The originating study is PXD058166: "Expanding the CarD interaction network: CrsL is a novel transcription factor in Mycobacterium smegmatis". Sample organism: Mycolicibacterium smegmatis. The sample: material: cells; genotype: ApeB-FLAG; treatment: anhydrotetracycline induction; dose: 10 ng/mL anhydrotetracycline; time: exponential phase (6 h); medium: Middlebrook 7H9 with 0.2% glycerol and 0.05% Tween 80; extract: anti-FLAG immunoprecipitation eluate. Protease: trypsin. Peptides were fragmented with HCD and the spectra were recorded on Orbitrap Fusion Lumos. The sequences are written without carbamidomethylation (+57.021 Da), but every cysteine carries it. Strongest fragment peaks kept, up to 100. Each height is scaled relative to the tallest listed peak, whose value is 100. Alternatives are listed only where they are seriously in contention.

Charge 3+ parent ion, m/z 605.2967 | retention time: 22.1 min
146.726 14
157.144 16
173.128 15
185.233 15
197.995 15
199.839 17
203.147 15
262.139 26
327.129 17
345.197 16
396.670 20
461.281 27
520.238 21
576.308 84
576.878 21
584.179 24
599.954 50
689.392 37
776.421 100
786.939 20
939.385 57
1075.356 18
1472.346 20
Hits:
  KGDTFTCEVSIDGTKR (90%)
Error: +0.4 ppm
Matched intensity: 51%
Bonds covered: 5 of 15
Fragment matches:
y6²⁺	345.197
b7-H2O²⁺	396.670
y4	461.281
y5	576.308
y6	689.392
y7	776.421
b8	939.385